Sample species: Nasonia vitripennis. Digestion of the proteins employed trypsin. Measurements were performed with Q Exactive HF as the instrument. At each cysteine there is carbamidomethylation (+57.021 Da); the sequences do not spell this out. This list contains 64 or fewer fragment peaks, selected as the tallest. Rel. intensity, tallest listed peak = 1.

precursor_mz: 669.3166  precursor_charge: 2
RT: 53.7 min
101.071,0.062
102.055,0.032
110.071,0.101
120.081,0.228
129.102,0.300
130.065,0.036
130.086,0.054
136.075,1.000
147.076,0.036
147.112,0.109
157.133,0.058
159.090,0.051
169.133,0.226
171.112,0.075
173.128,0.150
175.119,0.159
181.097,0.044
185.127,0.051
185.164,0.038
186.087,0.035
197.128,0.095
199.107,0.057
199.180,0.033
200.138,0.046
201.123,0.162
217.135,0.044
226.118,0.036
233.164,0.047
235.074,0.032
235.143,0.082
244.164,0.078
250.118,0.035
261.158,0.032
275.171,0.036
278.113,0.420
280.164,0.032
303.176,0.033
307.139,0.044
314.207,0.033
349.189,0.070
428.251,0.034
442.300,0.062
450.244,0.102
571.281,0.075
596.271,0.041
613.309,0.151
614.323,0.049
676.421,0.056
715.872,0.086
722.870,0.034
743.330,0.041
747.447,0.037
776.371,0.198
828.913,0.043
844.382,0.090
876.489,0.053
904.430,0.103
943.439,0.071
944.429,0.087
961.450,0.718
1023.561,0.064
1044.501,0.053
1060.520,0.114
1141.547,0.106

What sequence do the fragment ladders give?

The uncharged mass of the precursor at m/z 669.3166 (2+) is 1336.619 Da.

y series, read from the C-terminus, starting from water plus a proton (19.018):
y1 175.119: +156.101 = R
y2 303.176: +128.057 = Q
y3 450.244: +147.068 = F
y4 613.309: +163.065 = Y
y5 776.371: +163.062 = Y
y6 904.430: +128.059 = Q
y7 961.450: +57.020 = G
y8 1060.520: +99.070 = V
End of the y ladder to MH+: 277.11 = possibly N + Y (order not shown)

These steps get as far as <277.11>VGQYYFQR, leaving the gaps open.

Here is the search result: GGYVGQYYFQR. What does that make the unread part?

GGY weighs 277.106, for the gap of 277.11.
The peptide's calculated mass is 1336.620 Da.

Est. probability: 0.99
What each peak is:
- 136.075: immonium Y
- 961.450: y(7)
- 278.113: b(3)
- 120.081: immonium F
- 776.371: y(5)
- 175.119: y(1)
- 613.309: y(4)
- 1060.520: y(8)
- 904.430: y(6)
- 450.244: y(3)
- 944.429: y(7)-NH3
- 101.071: immonium Q
- 250.118: a(3)
- 186.087: GQ internal
- 303.176: y(2)
Probable second peptide in the scan: PVPTVTFNDGYK (2+), giving y(1) 147.112, b(2) 197.128, y(6) 743.330, y(7) 844.382, y(9) 1044.501, y(10) 1141.547